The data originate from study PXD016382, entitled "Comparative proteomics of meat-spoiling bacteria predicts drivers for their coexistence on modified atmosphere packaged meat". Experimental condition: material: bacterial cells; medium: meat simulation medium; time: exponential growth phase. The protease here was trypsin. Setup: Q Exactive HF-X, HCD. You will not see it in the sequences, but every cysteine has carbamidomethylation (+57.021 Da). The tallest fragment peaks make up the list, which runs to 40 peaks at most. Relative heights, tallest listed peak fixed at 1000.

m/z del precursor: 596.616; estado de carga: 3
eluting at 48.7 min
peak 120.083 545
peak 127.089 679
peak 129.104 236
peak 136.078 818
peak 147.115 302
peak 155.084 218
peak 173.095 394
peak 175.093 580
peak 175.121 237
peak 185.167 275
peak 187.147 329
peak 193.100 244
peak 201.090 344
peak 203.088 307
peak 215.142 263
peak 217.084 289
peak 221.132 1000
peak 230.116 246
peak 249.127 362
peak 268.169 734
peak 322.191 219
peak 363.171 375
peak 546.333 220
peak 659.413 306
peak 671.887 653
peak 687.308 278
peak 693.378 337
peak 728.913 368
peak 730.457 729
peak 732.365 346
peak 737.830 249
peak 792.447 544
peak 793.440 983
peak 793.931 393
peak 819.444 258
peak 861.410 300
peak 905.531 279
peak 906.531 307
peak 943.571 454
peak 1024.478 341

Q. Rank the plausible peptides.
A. EAITGYEYESWHFR
Probability: 0.99
Other possibilities: none

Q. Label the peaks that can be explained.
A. 120.083 (imm(F)) | 136.078 (imm(Y)) | 173.095 (a2) | 175.121 (y1) | 201.090 (b2) | 322.191 (y2) | 687.308 (y10^2+) | 732.365 (y5) | 737.830 (y11^2+) | 861.410 (y6) | 1024.478 (y7)

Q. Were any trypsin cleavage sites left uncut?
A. Zero missed sites.

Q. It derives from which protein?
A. D-alanyl-D-alanine carboxypeptidase lipoprotein (ldcB, A0A2X0QBS9, Brochothrix thermosphacta), residues 218 to 231 (not unique: other genes encoding it, 1).